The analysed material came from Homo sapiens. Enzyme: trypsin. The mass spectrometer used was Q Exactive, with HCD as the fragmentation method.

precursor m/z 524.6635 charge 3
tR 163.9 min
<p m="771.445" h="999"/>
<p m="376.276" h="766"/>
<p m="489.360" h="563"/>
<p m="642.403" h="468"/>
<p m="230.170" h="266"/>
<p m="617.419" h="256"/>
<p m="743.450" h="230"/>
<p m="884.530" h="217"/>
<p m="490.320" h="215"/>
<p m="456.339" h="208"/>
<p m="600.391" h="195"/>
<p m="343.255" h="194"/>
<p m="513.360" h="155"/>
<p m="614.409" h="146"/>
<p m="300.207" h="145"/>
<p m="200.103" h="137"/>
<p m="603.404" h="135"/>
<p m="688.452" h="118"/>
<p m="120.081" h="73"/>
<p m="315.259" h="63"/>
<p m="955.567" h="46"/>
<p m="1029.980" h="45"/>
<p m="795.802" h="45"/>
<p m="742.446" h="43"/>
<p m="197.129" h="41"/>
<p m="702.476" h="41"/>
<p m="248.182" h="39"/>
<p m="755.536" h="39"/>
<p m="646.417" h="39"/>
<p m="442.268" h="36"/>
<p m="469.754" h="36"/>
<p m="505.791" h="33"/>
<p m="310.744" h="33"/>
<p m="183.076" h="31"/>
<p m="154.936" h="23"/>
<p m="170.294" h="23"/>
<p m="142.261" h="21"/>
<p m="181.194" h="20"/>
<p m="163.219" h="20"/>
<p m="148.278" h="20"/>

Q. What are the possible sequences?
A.
#1 (+229.16)-LIGEELAQLK(+229.16) (prob. 99%)

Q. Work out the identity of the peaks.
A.
376.28  y1
489.36  y2
617.42  y3
688.45  y4
343.26  b1
456.34  b2
513.36  b3
642.40  b4
771.45  b5
884.53  b6
955.57  b7
600.39  y3-NH3
315.26  a1
614.41  a4
743.45  a5
200.10  internal-AQ
230.17  tag ion